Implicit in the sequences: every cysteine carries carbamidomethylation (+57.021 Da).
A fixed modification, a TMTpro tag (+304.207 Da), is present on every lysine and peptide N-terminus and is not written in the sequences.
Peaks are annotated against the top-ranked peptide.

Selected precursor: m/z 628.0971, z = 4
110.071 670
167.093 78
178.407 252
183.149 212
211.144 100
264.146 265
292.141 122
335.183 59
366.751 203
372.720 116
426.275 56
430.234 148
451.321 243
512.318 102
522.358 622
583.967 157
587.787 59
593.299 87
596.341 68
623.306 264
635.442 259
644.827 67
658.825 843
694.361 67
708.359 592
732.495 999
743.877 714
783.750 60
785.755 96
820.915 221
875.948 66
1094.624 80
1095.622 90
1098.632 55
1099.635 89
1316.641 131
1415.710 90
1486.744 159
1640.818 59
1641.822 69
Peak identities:
110.071,Imm-H
183.149,PL-28 internal
211.144,PL internal
292.141,PGH internal
366.751,y4(2+)
372.720,b4(2+)
430.234,b5(2+)
451.321,y1
512.318,y7(2+)
522.358,y2
587.787,b8(2+)
593.299,b15(3+)
623.306,b9(2+)
635.442,y3
658.825,b10(2+)
708.359,b11(2+)
732.495,y4
743.877,b12(2+)
820.915,b14(2+)
1316.641,b10
1415.710,b11
1486.744,b12
1640.818,b14
1641.822,b14 iso1
Possible identities: {"ARPDDEEGAAVAPGHPLAK": "near certain"}
PTMs: only the fixed ones | Calculated mass: 2508.3582 Da | Bonds covered: 12 of 18 | Source protein: Choline/ethanolamine transporter FLVCR1 (FLVCR1, Q9Y5Y0) | Residues: 2-20 | Precursor neutral mass: 2508.359 Da

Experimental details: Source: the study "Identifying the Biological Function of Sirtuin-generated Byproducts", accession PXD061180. This one is from Homo sapiens. Sample details: strain: HCT116; material: cell lysate; extract: soluble fraction after 48-58 °C heat gradient; multiplexed treatments: water control, O-acetyl-ADP-ribose, ADP-ribose, nicotinamide, NAD, AMP (1 mM each). The proteins had been digested by trypsin. These are HCD spectra acquired on Orbitrap Fusion Lumos.